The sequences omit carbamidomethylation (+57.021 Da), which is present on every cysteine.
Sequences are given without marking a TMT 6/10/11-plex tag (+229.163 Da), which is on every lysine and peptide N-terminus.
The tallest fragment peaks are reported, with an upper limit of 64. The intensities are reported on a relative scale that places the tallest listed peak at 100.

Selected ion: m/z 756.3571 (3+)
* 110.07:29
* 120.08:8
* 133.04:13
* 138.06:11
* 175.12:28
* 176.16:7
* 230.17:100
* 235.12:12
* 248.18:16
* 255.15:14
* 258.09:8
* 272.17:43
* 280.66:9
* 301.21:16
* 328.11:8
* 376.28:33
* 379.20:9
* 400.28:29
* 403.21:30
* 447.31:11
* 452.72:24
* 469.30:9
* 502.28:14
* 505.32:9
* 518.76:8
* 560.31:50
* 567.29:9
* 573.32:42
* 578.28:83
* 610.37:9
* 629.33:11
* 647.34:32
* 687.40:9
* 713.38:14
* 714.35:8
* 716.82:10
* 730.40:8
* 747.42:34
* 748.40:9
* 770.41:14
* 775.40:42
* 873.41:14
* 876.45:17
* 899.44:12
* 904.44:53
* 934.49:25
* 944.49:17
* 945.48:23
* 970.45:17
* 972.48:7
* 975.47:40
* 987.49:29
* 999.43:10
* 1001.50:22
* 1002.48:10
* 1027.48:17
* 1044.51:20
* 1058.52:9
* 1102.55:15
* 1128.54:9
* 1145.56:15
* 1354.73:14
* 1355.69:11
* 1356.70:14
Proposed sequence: AVCSQEAM(ox)TGPCR(cit)AVMPR
Posterior probability: 90%
Mods: oxidation on M8 and citrullination on R13; Theoretical neutral mass: 2266.0530 Da; Intensity explained: 54%; Cleavages seen: 16 of 17; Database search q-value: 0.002; Source protein: Amyloid beta precursor like protein 2 (APLP2, Q06481); Species: Homo sapiens; Neutral mass: 2266.049 Da
Peak identities: 175.12 (y1), 272.17 (y2), 403.21 (y3), 502.28 (y4), 573.32 (y5), 730.40 (y6), 987.49 (y8), 1044.51 (y9), 1145.56 (y10), 301.21 (b1), 400.28 (b2), 560.31 (b3), 647.34 (b4), 775.40 (b5), 904.44 (b6), 975.47 (b7), 255.15 (y2-NH3), 713.38 (y6-NH3), 873.41 (y7-NH3), 1027.48 (y9-NH3), 1128.54 (y10-NH3), 629.33 (b4-H2O), 1058.52 (b8-CH4SO), 258.09 (int PC), 133.04 (Imm-C(cam)), 230.17 (intact tag)

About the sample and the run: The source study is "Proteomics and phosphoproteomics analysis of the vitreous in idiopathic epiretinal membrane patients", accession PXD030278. The sample derives from Homo sapiens. Sample conditions: material: vitreous humor. Protease used: trypsin. These are HCD spectra acquired on Orbitrap Exploris 480.